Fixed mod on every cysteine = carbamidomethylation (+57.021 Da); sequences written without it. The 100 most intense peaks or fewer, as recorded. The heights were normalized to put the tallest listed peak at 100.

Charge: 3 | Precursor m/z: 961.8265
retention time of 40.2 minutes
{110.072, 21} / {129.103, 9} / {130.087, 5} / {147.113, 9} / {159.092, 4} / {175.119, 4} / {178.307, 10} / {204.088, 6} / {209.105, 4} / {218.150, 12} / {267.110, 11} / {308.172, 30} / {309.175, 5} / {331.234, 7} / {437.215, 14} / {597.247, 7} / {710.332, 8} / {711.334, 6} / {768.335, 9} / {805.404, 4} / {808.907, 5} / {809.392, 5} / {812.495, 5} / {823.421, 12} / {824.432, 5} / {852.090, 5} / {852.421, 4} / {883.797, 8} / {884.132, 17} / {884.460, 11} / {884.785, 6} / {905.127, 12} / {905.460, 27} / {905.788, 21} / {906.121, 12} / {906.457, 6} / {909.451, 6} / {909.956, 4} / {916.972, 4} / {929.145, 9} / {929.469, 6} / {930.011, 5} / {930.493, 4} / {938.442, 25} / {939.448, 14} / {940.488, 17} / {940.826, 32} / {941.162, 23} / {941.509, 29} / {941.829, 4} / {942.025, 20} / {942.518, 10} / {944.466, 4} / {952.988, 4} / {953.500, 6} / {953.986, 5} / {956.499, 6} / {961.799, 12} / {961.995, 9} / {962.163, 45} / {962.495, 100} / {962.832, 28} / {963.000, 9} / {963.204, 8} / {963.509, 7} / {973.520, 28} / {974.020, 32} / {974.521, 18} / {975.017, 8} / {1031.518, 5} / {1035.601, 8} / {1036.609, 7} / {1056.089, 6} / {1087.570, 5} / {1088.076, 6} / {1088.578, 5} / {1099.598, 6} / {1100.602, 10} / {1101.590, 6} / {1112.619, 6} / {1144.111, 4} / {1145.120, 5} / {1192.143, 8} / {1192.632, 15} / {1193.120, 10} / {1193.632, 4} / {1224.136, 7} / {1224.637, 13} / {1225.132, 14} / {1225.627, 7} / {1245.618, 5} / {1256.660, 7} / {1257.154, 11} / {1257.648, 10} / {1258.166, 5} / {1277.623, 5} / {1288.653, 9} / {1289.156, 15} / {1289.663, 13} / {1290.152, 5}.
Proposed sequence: VAHECILDIRPLKEETGISEM(ox)DIAK
Assignment confidence: confident, 99%
Modified residues: oxidation on M21; Chemical formula: C123H207N33O42S2; Theoretical neutral mass: 2882.4518 Da; Intensity explained: 42%; Bonds covered: 11 of 24; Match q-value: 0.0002; Observed mass: 2882.458 Da
Identified fragments:
* 147.11 = y1
* 218.15 = y2
* 331.23 = y3
* 916.97 = y16++
* 973.52 = y17++
* 1087.57 = y19++
* 1144.11 = y20++
* 1224.14 = y21++
* 1288.65 = y22++
* 905.13 = y23+++
* 308.17 = b3
* 437.22 = b4
* 597.25 = b5
* 710.33 = b6
* 823.42 = b7
* 938.44 = b8
* 129.10 = y1-H2O
* 130.09 = y1-NH3
* 1256.66 = y22-CH4SO++
* 805.40 = b7-H2O
* 110.07 = immonium H
* 309.18 = b3 isotope
* 711.33 = b6 isotope
* 905.46 = y23+++ isotope
* 905.79 = y23+++ 2nd isotope
* 906.12 = y23+++ 3rd isotope
* 939.45 = b8 isotope
* 974.02 = y17++ isotope
* 974.52 = y17++ 2nd isotope
* 975.02 = y17++ 3rd isotope
* 1088.08 = y19++ isotope
* 1088.58 = y19++ 2nd isotope
* 1224.64 = y21++ isotope
* 1225.13 = y21++ 2nd isotope
* 1225.63 = y21++ 3rd isotope
* 1257.15 = y22-CH4SO++ isotope
* 1257.65 = y22-CH4SO++ 2nd isotope
* 1289.16 = y22++ isotope
* 1289.66 = y22++ 2nd isotope

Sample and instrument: Proteins were digested with trypsin. Instrument: Orbitrap Fusion Lumos (fragmentation by HCD).